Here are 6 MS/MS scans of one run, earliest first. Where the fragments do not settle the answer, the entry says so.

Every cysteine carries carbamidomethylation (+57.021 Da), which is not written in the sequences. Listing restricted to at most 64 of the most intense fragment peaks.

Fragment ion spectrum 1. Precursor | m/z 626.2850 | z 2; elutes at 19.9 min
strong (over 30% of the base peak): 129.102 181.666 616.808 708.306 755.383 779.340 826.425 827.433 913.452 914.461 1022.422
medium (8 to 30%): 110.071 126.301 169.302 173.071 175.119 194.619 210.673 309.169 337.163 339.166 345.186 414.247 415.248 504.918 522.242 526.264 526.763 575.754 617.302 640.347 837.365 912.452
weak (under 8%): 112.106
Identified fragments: 1022.422 y9 | 708.306 y6 | 779.340 y7 | 575.754 y10^2 | 526.264 b5-18 | 175.119 y1 | 522.242 y4
Candidates, best first:
* TKDQAGEMSER [99%]
Probable second peptide in the scan: AGAHSAGGPEPAAR/2 at m/z 624.81, with 337.163 b4 | 414.247 y4 | 640.347 y6 | 912.452 y10

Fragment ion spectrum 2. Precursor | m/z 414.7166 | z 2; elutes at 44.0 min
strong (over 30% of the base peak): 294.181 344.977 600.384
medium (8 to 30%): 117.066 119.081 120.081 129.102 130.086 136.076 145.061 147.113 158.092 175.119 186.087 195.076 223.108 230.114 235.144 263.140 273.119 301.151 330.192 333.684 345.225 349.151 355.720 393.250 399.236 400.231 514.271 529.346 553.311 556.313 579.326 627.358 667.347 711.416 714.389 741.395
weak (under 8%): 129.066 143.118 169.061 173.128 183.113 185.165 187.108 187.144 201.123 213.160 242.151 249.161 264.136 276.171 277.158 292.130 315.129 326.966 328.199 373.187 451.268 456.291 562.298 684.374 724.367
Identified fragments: 294.181 y2 | 129.102 y1-18 | 147.113 y1 | 556.313 y4 | 130.086 y1-17 | 145.061 b2 | 136.076 imm Y | 117.066 a2 | 120.081 imm F | 393.250 y3 | 667.347 y5-17 | 741.395 y6 | 273.119 b3 | 349.151 int GQY | 724.367 y6-17 | 276.171 y2-18 | 277.158 y2-17 | 684.374 y5
Candidates, best first:
* SGQYVFK [99%]

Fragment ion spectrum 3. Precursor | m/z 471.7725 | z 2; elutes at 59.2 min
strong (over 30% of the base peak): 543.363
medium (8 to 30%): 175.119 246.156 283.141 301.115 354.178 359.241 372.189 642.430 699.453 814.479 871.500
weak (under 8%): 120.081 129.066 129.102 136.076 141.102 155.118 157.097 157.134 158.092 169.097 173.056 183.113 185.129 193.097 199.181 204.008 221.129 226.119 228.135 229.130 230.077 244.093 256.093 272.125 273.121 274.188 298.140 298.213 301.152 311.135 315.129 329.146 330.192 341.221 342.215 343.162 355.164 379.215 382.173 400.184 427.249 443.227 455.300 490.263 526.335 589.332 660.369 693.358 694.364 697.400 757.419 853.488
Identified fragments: 543.363 y5 | 699.453 y7 | 359.241 y3 | 175.119 y1 | 372.189 a5 | 642.430 y6 | 814.479 y8 | 246.156 y2 | 301.115 b4 | 871.500 y9 | 129.066 b2 | 244.093 b3 | 342.215 y3-17 | 229.130 y2-17 | 129.102 int GV-28 | 230.077 int GDG | 157.134 int AI-28 | 185.129 int AI | 158.092 y1-17 | 298.213 int AIL | 228.135 int GVA | 272.125 int DGV | 400.184 b5 | 329.146 int GDGV | 382.173 b5-18 | 343.162 int DGVA | 173.056 int GD | 853.488 y9-18 | 526.335 y5-17 | 427.249 y9-18^2 | 455.300 y4-17 | 273.121 a4 | 341.221 int GVAI | 157.097 int GV
Candidates, best first:
* AGDGVAILAR [99%]

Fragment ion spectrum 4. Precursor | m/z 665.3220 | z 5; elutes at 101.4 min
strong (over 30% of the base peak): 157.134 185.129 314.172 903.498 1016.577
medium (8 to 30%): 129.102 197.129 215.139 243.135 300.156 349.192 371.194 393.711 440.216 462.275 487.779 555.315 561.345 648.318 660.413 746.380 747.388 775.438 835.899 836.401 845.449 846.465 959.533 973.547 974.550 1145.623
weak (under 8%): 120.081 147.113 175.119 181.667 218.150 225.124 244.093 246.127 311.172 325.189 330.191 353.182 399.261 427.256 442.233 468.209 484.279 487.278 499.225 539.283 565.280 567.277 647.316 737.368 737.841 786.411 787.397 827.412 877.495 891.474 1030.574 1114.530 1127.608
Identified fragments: 243.135 y4-17^2 | 836.401 y14^2 isotope | 835.899 y14^2 | 393.711 y6^2 | 648.318 b6-18 | 175.119 y1 | 565.280 b5 | 737.841 y12^2 | 120.081 imm F | 1114.530 b10 | 786.411 y6 | 499.225 b9-18^2
Candidates, best first:
* LHEGQTTM(ox)TVPGGVEVPVETDDIDHFGNRR [60%]
Probable second peptide in the scan: ALEIGADVVLMAK/2 at m/z 665.38, with 147.113 y1 | 185.129 b2 | 218.150 y2 | 314.172 b3 | 349.192 y3 | 427.256 b4 | 462.275 y4 | 484.279 b5 | 555.315 b6 | 561.345 y5 | 660.413 y6 | 775.438 y7 | 903.498 y9 | 1016.577 y10 | 1145.623 y11

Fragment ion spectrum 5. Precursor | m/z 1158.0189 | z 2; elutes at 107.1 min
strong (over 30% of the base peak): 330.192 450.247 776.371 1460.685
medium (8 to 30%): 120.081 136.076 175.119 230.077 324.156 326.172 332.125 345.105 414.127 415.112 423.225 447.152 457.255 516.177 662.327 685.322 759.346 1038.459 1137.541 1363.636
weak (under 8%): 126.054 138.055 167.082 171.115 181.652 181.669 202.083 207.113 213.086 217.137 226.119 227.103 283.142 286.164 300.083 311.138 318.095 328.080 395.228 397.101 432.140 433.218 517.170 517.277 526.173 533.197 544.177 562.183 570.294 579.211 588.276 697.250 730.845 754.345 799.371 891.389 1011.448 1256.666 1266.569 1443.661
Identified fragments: 776.371 y6 | 1460.685 y12 | 450.247 y3 | 120.081 imm F | 662.327 y5 | 136.076 imm Y | 175.119 y1 | 1038.459 y8 | 230.077 b2 | 1363.636 y11 | 685.322 int PPEVFD | 414.127 b4-18 | 1137.541 y9 | 345.105 b3 | 759.346 y6-17 | 324.156 int PPE | 423.225 int PPEV | 326.172 int PEV | 415.112 b4-17 | 432.140 b4 | 227.103 int PE | 1443.661 y12-17 | 730.845 y12^2 | 311.138 int FY | 891.389 y7 | 318.095 int DDS | 433.218 y3-17 | 328.080 b3-17 | 300.083 int DDS-18 | 213.086 int PD | 202.083 a2 | 562.183 b5-17 | 1266.569 y10 | 570.294 int PPEVF | 579.211 b5
Candidates, best first:
* NDDSFYLPPEVFDNPDFQR [99%]

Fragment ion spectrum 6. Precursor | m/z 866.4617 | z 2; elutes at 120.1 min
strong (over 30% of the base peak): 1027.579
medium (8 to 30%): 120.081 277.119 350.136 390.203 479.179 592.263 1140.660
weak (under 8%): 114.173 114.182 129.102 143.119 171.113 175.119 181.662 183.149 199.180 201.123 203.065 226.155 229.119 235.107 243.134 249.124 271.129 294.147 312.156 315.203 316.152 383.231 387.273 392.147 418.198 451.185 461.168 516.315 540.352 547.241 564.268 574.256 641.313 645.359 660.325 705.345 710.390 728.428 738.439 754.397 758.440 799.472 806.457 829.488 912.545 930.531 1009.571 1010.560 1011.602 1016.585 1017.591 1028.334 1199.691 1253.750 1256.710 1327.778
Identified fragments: 1027.579 y9 | 120.081 imm F | 1140.660 y10 | 277.119 int FE | 479.179 b4 | 350.136 b3 | 592.263 b5 | 390.203 int FEL | 1253.750 y11 | 175.119 y1 | 1010.560 y9-17 | 564.268 a5 | 574.256 b5-18 | 516.315 y4 | 461.168 b4-18 | 243.134 int EL | 392.147 int DFE | 451.185 a4 | 1009.571 y9-18 | 758.440 y6 | 641.313 int PTAIEE | 203.065 b2 | 387.273 y3 | 829.488 y7 | 383.231 int LPTA | 930.531 y8 | 705.345 b6 | 249.124 int FE-28 | 645.359 y5
Candidates, best first:
* SDFELLPTAIEEIVR [99%]

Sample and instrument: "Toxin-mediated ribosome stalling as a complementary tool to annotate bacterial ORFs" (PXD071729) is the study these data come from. The sample derives from Mycobacterium tuberculosis H37Rv. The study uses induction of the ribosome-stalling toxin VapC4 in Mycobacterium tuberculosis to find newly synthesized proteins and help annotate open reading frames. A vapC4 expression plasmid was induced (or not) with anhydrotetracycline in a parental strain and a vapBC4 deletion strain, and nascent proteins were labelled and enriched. The digesting enzyme was trypsin. Analysis was carried out on Orbitrap Eclipse.